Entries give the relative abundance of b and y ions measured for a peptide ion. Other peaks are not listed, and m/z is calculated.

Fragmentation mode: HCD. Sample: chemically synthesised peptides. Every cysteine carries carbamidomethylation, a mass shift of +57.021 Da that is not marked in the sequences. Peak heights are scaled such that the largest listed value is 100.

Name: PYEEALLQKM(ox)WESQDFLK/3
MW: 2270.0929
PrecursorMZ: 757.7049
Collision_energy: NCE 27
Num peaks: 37
147.1128 27 y1
260.1969 21 y2
261.1234 87 b2
390.1660 51 b3
407.2653 29 y3
519.2086 31 b4
522.2922 9 y4
526.7560 1 y8(2+)
590.2457 39 b5
600.2737 8 y9(2+)
610.3050 7 b10(2+)
650.3508 6 y5
664.3212 32 y10(2+)
703.3297 51 b6
728.3505 17 y11(2+)
737.3828 49 y6
767.8660 7 b12(2+)
784.8925 33 y12(2+)
816.4138 20 b7
841.4346 24 y13(2+)
866.4254 29 y7
875.4113 1 b14(2+)
876.9531 25 y14(2+)
932.9247 14 b15(2+)
941.4744 37 y15(2+)
944.4724 16 b8
1005.9957 100 y16(2+)
1052.5048 42 y8
1072.5674 12 b9
1087.5273 65 y17(2+)
1199.5402 27 y9
1219.6028 2 b10
1327.6351 12 y10
1405.6820 2 b11
1455.6937 5 y11
1534.7246 1 b12
1568.7777 3 y12

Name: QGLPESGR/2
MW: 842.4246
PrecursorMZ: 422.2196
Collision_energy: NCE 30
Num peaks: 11
175.1190 4 y1
186.0873 15 b2
232.1404 2 y2
273.1375 53 y5(2+)
299.1714 17 b3
319.1725 20 y3
329.6796 2 y6(2+)
448.2150 15 y4
545.2678 100 y5
658.3519 10 y6
715.3734 7 y7

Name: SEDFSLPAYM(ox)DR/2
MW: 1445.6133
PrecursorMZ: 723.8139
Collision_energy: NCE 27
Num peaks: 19
175.1190 3 y1
217.0819 10 b2
290.1459 1 y2
332.1089 25 b3
384.6709 4 y6(2+)
437.1813 2 y3
441.2129 1 y7(2+)
479.1772 5 b4
566.2093 5 b5
600.2446 3 y4
671.2817 3 y5
679.2933 3 b6
680.2979 1 y11(2+)
768.3345 100 y6
776.3461 1 b7
881.4186 12 y7
968.4506 18 y8
1115.5190 4 y9
1230.5459 5 y10

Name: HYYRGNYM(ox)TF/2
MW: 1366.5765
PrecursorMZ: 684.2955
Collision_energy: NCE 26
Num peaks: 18
166.0863 7 y1
267.1339 31 y2
301.1295 61 b2
414.1693 8 y3
464.1928 6 b3
477.7145 13 b7(2+)
551.2322 100 b8(2+)
577.2327 2 y4
601.7560 99 b9(2+)
615.7661 3 y9(2+)
620.2939 9 b4
791.3583 10 b6
904.3982 5 y7
954.4217 18 b7
1067.4615 80 y8
1101.4570 27 b8
1202.5048 2 b9
1230.5248 57 y9

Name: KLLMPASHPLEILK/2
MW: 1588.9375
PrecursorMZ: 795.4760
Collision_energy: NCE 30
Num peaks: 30
147.1128 9 y1
242.1863 8 b2
260.1969 10 y2
355.2704 13 b3
373.2809 5 y3
439.7495 2 b8(2+)
486.3109 36 b4
502.3235 3 y4
544.8179 3 b10(2+)
552.8242 27 y10(2+)
609.3392 33 b11(2+)
615.4076 1 y5
618.3445 6 y11(2+)
654.4008 1 b6
665.8812 21 b12(2+)
674.8865 7 y12(2+)
712.4603 25 y6
722.4232 6 b13(2+)
731.4285 7 y13(2+)
741.4327 1 b7
878.4917 10 b8
936.5513 6 y8
1007.5884 4 y9
1104.6411 100 y10
1217.6711 6 b11
1235.6816 23 y11
1330.7551 6 b12
1348.7657 14 y12
1443.8392 2 b13
1461.8497 4 y13

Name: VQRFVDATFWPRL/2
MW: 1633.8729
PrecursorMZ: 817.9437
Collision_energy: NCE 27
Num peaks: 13
228.1343 6 b2
384.2354 11 b3
385.2558 11 y3
571.3351 5 y4
704.3802 4 y11(2+)
745.3992 100 b6
752.3964 20 b12(2+)
890.4883 98 y7
1005.5153 10 y8
1064.5524 12 b9
1104.5836 7 y9
1250.6317 17 b10
1251.6521 26 y10

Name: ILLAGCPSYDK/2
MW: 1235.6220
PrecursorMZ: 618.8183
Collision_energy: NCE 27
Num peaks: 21
147.1128 1 y1
227.1754 76 b2
262.1397 2 y2
340.2595 19 b3
385.1629 1 y6(2+)
411.2966 4 b4
413.6736 1 y7(2+)
425.2031 2 y3
449.1922 1 y8(2+)
468.3181 1 b5
505.7342 15 y9(2+)
512.2351 1 y4
562.2762 4 y10(2+)
609.2878 24 y5
628.3487 1 b6
769.3185 8 y6
812.4335 1 b8
826.3400 58 y7
897.3771 70 y8
1010.4612 100 y9
1123.5452 9 y10